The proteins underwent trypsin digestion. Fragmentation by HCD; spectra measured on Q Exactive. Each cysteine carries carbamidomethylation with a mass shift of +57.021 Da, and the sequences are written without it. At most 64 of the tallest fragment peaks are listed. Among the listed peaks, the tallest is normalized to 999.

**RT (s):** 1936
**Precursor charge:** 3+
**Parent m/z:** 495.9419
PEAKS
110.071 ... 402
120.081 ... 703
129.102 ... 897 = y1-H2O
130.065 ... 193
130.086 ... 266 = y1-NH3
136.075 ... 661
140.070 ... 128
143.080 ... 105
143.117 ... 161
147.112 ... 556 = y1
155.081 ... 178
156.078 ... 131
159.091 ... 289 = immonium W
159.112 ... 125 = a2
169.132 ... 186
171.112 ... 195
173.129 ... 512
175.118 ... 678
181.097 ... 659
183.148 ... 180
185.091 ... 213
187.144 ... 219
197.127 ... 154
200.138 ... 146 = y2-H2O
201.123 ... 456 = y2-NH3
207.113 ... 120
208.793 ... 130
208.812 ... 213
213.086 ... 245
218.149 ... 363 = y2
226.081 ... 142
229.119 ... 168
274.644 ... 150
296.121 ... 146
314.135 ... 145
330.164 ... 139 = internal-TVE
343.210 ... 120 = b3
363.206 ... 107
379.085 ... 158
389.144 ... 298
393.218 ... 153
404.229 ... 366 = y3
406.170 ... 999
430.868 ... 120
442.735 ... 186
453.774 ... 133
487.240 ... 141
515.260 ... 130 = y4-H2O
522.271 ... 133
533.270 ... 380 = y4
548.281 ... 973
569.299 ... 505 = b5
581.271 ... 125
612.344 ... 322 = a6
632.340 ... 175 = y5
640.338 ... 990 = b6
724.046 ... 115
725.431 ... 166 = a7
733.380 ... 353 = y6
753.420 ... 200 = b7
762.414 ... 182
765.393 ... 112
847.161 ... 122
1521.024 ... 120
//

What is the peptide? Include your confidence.
VSRPEAITVEWAK
Probability correct: 99%
Competing matches: nothing close